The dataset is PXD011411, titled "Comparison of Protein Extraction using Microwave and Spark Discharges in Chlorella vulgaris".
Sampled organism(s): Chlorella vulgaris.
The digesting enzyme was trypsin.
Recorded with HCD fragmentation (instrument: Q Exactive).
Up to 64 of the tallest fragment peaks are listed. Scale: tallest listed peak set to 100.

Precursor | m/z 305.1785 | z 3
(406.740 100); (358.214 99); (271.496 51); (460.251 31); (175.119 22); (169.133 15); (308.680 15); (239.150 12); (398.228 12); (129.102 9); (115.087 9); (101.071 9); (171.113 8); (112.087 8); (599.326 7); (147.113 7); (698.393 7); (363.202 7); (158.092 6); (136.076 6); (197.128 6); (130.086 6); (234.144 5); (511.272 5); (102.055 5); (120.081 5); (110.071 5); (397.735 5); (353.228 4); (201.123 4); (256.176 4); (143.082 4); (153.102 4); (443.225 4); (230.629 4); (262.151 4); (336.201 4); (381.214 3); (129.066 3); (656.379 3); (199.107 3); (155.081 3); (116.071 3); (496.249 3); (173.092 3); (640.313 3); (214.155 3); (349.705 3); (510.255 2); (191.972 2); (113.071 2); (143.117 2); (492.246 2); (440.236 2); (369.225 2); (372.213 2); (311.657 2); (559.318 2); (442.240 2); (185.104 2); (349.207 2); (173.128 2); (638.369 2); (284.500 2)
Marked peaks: 175.119 y1, 262.151 y2, 363.202 y3, 460.251 y4, 230.629 y4²⁺, 308.680 y5²⁺, 358.214 y6²⁺, 406.740 y7²⁺, 271.496 y7³⁺, 199.107 b2, 158.092 y1-NH3, 442.240 y4-H2O, 443.225 y4-NH3, 599.326 y5-NH3, 698.393 y6-NH3, 349.207 y6-H2O²⁺, 349.705 y6-NH3²⁺, 397.735 y7-H2O²⁺, 398.228 y7-NH3²⁺, 171.113 a2, 169.133 internal PV-CO, 197.128 internal PV, 256.176 internal VR, 353.228 internal PVR, 112.087 immonium R-NH3
Interpretation: TPVRPTSR
Probability correct: 99%
Modifications: none; Chemical formula: C38H68N14O12; Theoretical neutral mass: 912.5141 Da; Mass error: -0.5 ppm; Intensity explained: 73%; Cleavages seen: 7 of 7; Protein match: Uncharacterized protein (D9Q98_008923, A0A9D4YTE1); Taxon: Chlorella vulgaris; Order taken from the database: none